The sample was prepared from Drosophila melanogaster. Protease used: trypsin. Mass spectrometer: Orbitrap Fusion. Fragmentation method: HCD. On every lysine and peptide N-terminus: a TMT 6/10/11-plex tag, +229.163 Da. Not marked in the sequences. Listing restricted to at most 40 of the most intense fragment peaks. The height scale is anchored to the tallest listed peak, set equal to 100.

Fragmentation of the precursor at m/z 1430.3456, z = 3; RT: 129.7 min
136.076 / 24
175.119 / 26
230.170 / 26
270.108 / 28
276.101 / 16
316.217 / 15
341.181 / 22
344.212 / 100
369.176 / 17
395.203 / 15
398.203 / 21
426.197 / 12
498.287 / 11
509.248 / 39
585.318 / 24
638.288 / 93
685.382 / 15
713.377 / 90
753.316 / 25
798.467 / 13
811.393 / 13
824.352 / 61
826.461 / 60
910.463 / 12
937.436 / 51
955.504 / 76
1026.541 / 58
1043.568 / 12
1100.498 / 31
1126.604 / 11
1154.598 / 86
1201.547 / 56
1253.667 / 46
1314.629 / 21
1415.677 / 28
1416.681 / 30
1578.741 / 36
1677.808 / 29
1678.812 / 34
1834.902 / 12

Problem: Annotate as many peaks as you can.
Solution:
* 344.212 = b(1)
* 638.288 = y(5)
* 713.377 = b(5)
* 1154.598 = b(9)
* 955.504 = b(7)
* 824.352 = y(7)
* 826.461 = b(6)
* 1026.541 = b(8)
* 1201.547 = y(10)
* 937.436 = y(8)
* 1253.667 = b(10)
* 509.248 = y(4)
* 1578.741 = y(13)
* 1678.812 = y(14)+i
* 1100.498 = y(9)
* 1416.681 = y(12)+i
* 1677.808 = y(14)
* 270.108 = GPD internal
* 1415.677 = y(12)
* 230.170 = whole tag
* 175.119 = y(1)
* 753.316 = y(6)
* 136.076 = immonium Y
* 585.318 = b(4)
* 1314.629 = y(11)
* 369.176 = PDGV internal
* 276.101 = M[Oxidation]Q internal
* 316.217 = a(1)
* 685.382 = a(5)
* 395.203 = y(3)
* 798.467 = a(6)
* 1126.604 = a(9)
* 498.287 = b(3)

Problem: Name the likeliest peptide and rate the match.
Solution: NPGSQIEAQVM[Oxidation]QGSYSYTGPDGVVYTITYIADENGYR
Assignment confidence: near certain
Also possible: none found

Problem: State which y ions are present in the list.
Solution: y1, y3, y4, y5, y6, y7, y8, y9, y10, y11, y12, y13 and y14.

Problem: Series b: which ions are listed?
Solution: b1, b3, b4, b5, b6, b7, b8, b9 and b10.